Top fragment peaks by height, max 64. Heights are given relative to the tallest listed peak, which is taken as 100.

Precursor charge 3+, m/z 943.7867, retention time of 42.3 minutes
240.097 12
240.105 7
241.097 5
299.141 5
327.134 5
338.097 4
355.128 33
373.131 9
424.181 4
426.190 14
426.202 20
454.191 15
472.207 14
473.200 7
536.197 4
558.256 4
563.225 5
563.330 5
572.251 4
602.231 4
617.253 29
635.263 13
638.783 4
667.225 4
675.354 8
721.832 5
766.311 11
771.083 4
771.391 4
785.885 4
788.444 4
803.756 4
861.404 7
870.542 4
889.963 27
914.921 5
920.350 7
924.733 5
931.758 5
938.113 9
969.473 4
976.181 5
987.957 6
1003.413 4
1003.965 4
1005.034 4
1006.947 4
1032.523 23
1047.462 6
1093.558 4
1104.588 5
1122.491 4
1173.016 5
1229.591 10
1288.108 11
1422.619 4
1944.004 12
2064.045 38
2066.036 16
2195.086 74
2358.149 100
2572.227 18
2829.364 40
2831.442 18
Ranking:
1) EQDVYMGDIPLMTDKGTFIVNGTER 90%
Modifications: none
Formula: C122H193N31O42S2
Calculated mass: 2828.3361 Da
Matched intensity: 60%
Bond coverage: 8 of 24
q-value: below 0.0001
Species: Caulobacter vibrioides
Measured neutral mass: 2828.338 Da
Order taken from the database: E1-Q2, G7-I9, P10-K15, G16-I19, V20-R25
Peak identities:
240.097: b2-H2O
355.128: b3-H2O
373.131: b3
454.191: b4-H2O
472.207: b4
558.256: y5-H2O
617.253: b5-H2O
635.263: b5
675.354: y6
766.311: b6
771.391: y7-NH3
889.963: y16++
920.350: b8-H2O
938.113: parent-NH3+++
1032.523: y19++
1093.558: y10
2064.045: y19
2195.086: y20
2358.149: y21
2572.227: y23

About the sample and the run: Taxonomy: Caulobacter vibrioides NA1000. enzyme=trypsin. MS instrument: timsTOF Pro.